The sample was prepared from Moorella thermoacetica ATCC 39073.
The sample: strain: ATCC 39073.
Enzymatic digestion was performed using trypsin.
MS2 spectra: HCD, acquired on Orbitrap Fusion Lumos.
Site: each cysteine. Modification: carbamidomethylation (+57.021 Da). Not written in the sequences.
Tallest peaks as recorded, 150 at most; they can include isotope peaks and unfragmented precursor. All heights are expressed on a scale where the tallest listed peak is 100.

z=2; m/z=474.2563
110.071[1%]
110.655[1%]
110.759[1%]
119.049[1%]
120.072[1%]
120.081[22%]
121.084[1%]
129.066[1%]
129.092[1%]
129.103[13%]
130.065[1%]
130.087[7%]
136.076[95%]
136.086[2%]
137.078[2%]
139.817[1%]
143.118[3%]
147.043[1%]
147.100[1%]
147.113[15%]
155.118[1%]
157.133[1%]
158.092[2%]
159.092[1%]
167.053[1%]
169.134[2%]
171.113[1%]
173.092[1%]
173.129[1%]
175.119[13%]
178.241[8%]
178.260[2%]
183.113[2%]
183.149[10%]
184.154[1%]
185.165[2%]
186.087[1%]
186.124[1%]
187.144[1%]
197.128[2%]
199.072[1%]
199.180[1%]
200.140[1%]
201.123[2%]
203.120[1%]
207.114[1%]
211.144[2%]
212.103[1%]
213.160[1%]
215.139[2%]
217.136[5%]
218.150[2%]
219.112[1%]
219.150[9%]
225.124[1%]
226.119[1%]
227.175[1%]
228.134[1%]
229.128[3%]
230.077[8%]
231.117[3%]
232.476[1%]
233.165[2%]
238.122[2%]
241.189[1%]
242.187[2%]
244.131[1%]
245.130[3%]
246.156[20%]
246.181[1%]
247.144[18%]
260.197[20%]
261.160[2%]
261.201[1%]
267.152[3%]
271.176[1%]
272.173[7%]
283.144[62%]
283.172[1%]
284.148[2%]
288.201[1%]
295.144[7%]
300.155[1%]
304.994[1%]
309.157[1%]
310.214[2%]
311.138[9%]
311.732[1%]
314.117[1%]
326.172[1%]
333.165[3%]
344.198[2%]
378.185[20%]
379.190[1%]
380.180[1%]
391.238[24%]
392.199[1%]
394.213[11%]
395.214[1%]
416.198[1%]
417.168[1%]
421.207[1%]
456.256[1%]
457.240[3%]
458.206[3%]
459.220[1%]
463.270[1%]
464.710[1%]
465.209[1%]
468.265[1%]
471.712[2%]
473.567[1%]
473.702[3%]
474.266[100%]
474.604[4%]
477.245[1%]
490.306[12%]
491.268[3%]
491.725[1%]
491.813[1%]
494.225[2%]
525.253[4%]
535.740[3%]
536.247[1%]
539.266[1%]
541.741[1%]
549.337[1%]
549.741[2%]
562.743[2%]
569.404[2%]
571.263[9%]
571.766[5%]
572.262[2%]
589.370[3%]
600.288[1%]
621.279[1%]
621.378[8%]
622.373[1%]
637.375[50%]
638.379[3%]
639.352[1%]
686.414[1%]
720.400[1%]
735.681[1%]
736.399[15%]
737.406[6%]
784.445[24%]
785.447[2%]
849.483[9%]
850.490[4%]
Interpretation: YFFVMLK
Est. probability: 99%
PTMs: none
Formula: C49H70N8O9S
Intensity explained: 56%
Cleavages seen: 6 of 6
Precursor neutral mass: 946.498 Da
Stretches of unproven order: none
Peak labels:
imm(F)	120.08
imm(F) isotope	121.08
y1-H2O	129.10
y1-NH3	130.09
imm(Y)	136.08
imm(Y) isotope	137.08
y1	147.11
internal VM-CO	203.12
internal ML-CO	217.14
internal FV-CO	219.15
internal VM	231.12
y2-H2O	242.19
internal ML	245.13
internal FV	247.14
y2	260.20
y2 isotope	261.20
a2	283.14
a2 isotope	284.15
internal FF	295.14
b2	311.14
internal VML	344.20
internal FVM	378.19
internal FVM isotope	379.19
y3	391.24
internal FFV	394.21
internal FFV isotope	395.21
b3	458.21
y4	490.31
internal FVML	491.27
internal FFVM	525.25
b4-H2O	539.27
y5	637.38
y5 isotope	638.38
y6	784.45
y6 isotope	785.45